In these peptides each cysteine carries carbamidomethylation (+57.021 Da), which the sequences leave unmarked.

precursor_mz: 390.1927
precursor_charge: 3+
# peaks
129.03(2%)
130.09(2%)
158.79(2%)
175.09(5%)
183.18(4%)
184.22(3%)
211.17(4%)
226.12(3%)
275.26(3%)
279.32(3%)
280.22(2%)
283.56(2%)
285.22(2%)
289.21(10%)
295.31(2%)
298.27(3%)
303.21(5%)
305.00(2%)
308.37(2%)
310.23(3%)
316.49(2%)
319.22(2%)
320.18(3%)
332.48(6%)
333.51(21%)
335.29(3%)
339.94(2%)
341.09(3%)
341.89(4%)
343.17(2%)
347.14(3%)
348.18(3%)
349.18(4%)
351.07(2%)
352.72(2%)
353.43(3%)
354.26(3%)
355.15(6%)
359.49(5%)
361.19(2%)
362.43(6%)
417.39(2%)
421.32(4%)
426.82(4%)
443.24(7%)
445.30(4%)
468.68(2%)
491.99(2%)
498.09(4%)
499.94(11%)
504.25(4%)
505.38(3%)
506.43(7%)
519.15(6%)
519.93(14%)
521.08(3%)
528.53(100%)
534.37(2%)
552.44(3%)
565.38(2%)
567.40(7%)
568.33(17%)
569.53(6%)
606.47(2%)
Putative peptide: IFRSPEPS[Phospho]R, probability 0.60; or IFRS[Phospho]PEPSR, probability 0.30
Same sequence; the site is what is uncertain.
Assignments for the leading candidate:
  175.09 y1 +R
  568.33 y4 +EPS[Phospho]
  333.51 y5++ +P
  528.53 y8++ +FRS
  504.25 b4
  341.09 y3-H3PO4
  569.53 y4 isotope

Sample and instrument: The sample originates from Oryza sativa. The study asks how the rice NAC transcription factor ONAC023 is moved into the nucleus under drought and heat stress. Anti-FLAG immunoprecipitation followed by mass spectrometry was done on seedlings of a line overexpressing FLAG-tagged ONAC023 and on wild-type seedlings, after drought or heat stress, in two repeats, to find interacting proteins. Seedlings crosslinked with EGS and formaldehyde, proteins extracted and immunoprecipitated with anti-FLAG magnetic beads, eluted, briefly run on SDS-PAGE, in-gel trypsin digestion; LC-MS/MS on Orbitrap Velos Pro. Conditions of this sample: strain: Zhonghua 11 (japonica); material: seedlings; extract: anti-FLAG immunoprecipitation, in-gel trypsin digest. Measured on LTQ Orbitrap Velos. Fragment tolerance: 0.5 m/z.